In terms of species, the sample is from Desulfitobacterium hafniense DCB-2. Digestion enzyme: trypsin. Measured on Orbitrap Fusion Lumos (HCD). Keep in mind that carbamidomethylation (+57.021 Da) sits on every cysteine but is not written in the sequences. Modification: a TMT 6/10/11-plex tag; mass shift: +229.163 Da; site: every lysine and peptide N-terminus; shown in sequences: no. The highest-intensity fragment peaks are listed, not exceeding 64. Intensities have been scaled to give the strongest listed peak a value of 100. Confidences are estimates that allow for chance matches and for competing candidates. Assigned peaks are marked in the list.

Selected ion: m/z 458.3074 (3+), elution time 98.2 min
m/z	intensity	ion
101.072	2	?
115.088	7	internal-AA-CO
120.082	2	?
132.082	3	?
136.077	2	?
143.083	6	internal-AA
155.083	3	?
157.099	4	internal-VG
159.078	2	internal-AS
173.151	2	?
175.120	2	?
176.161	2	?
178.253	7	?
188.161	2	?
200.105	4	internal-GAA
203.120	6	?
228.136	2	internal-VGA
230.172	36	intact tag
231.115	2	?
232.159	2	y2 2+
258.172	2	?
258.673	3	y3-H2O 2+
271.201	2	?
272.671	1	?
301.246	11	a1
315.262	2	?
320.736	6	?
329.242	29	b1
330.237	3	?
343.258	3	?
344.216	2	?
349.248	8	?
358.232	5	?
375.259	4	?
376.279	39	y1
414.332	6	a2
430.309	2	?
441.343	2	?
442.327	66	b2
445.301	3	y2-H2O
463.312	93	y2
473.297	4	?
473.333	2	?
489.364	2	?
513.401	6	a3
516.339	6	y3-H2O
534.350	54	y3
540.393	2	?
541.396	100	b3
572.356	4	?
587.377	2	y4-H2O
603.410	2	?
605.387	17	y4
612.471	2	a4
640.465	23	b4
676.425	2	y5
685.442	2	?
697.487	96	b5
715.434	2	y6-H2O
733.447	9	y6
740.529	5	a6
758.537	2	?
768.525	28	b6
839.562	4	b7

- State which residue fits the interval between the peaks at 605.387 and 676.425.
  The difference is 71.038, which corresponds to alanine (A), residue mass 71.037.

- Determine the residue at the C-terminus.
  Residue: lysine (K).

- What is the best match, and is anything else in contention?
  VIVVGAAASK - 0.99

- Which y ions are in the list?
  y1, y2, y3, y4, y5 and y6.

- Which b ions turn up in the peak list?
  b1, b2, b3, b4, b5, b6 and b7.